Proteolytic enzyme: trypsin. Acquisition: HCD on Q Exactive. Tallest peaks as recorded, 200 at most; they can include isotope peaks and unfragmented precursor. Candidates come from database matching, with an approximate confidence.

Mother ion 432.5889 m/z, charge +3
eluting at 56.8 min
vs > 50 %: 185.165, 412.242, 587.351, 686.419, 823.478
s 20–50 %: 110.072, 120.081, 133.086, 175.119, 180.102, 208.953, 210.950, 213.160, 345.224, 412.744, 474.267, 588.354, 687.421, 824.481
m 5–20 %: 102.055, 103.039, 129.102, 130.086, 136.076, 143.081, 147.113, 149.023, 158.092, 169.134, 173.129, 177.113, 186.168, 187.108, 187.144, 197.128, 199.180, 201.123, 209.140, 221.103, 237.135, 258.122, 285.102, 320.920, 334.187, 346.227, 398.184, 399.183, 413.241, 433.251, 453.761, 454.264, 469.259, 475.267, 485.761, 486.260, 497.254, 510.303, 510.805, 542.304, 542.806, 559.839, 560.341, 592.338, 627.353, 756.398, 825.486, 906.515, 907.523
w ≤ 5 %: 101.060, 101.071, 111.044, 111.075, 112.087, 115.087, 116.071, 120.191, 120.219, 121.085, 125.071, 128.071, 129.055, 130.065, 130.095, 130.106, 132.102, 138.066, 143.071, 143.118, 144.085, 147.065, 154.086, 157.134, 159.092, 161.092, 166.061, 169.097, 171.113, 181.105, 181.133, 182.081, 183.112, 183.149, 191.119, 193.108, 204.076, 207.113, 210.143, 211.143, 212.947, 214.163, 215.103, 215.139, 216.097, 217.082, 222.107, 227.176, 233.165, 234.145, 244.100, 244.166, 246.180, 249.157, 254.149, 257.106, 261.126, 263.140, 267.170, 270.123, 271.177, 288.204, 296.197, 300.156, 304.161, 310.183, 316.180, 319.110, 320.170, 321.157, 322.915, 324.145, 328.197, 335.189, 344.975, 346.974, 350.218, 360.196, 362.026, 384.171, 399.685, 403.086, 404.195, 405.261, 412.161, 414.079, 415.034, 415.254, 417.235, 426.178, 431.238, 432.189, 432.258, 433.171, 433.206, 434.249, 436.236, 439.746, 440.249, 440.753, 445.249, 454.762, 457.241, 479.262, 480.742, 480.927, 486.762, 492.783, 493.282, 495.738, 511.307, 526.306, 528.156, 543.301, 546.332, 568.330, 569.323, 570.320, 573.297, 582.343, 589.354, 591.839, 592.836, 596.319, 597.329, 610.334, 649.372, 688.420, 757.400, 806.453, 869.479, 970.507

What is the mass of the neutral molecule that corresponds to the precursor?
Mass (neutral) 1294.745 Da, computed as (m/z − 1.00728) × 3.

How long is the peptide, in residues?
The peptide has 11 residues.

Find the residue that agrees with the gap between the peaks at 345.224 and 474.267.
The two peaks differ by 129.043; this matches glutamate (E), residue mass 129.043.

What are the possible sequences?
1. IVLM[Oxidation]HVIEGLR (confidence 99%)

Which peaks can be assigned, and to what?
Imm-E 102.055, Imm-H 110.072, Imm-H 13C 111.075, Imm-R-NH3 112.087, int(GL-CO) 143.118, y1-NH3 158.092, int(GL) 171.113, y1 175.119, a2 185.165, a2 13C 186.168, int(HV-CO) 209.140, int(HV-CO) 13C 210.143, b2 213.160, b2 13C 214.163, int(HV) 237.135, int(M[Oxidation]H-CO) 257.106, int(LM[Oxidation]) 261.126, y2-NH3 271.177, int(M[Oxidation]H) 285.102, y2 288.204, int(IEG) 300.156, y3-NH3 328.197, y3 345.224, y3 13C 346.227, int(HVI) 350.218, int(VLM[Oxidation]) 360.196, int(M[Oxidation]HV) 384.171, int(LM[Oxidation]H) 398.184, y7++ 412.242, y7++ 13C 412.744, int(IEGL) 413.241, y8-CH4SO++ 453.761, y8-CH4SO++ 13C 454.264, y8-CH4SO++ 13C2 454.762, y4-NH3 457.241, y4 474.267, y4 13C 475.267, int(HVIE) 479.262, y8++ 485.761, y8++ 13C 486.260, y8++ 13C2 486.762, int(VLM[Oxidation]H) 497.254, y9-CH4SO++ 510.303, y9-CH4SO++ 13C 510.805, y9-CH4SO++ 13C2 511.307, y9++ 542.304, y9++ 13C 542.806, y10-CH4SO++ 559.839, y10-CH4SO++ 13C 560.341, a5 582.343, y5 587.351, y5 13C 588.354, y5 13C2 589.354, y10++ 591.839, b5 610.334, y6 686.419, y6 13C 687.421, y6 13C2 688.420, y7-NH3 806.453, y7 823.478, y7 13C 824.481, y7 13C2 825.486, y8-CH4SO 906.515, y8-CH4SO 13C 907.523, y8 970.507